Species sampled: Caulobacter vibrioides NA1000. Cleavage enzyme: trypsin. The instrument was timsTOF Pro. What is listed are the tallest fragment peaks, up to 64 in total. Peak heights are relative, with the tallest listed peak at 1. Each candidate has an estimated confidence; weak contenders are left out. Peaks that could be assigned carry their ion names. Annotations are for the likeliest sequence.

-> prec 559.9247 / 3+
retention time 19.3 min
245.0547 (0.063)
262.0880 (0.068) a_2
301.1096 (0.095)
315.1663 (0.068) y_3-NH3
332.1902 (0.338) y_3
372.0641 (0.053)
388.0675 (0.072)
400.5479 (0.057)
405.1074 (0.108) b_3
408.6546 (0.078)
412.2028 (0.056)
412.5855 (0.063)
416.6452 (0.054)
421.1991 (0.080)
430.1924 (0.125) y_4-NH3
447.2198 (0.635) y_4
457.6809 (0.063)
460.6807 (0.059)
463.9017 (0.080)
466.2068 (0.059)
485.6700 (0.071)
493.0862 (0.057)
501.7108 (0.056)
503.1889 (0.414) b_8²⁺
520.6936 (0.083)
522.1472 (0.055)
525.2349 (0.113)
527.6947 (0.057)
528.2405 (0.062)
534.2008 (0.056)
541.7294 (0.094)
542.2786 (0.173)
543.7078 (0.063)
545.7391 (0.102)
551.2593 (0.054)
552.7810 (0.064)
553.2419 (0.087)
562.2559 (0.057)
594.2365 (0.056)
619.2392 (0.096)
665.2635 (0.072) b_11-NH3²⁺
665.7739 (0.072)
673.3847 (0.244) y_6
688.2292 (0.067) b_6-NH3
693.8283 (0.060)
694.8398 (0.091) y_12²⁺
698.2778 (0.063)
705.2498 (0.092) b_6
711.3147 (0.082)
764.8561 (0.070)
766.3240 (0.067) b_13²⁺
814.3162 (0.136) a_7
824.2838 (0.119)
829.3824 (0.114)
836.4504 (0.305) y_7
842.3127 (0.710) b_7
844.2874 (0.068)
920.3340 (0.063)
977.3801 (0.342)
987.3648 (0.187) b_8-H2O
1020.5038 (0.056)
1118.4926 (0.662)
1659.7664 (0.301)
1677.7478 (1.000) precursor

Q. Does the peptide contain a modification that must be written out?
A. Yes, modified as follows: carbamidomethylation on C1 and deamidation on N11.

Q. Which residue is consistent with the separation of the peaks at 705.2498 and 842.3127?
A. Spacing 137.0629 -> histidine (H), residue mass 137.0589.

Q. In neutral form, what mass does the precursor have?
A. (m/z − 1.00728) × 3 = 1676.752 Da.

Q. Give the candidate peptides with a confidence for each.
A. C[Carbamidomethyl]EDKGDHYLIN[Deamidated]GQK (confidence 98%)

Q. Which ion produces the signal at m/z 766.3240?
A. m/z 766.3240 is labelled b_13²⁺, which refers to the first 13 residues (CEDKGDHYLINGQ), charge 2+.

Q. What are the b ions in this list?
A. b3, b6, b7, b8 and b13.

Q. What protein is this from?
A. Acyl-CoA dehydrogenase (CCNA_02128, A0A0H3CB66), residues 153 to 166.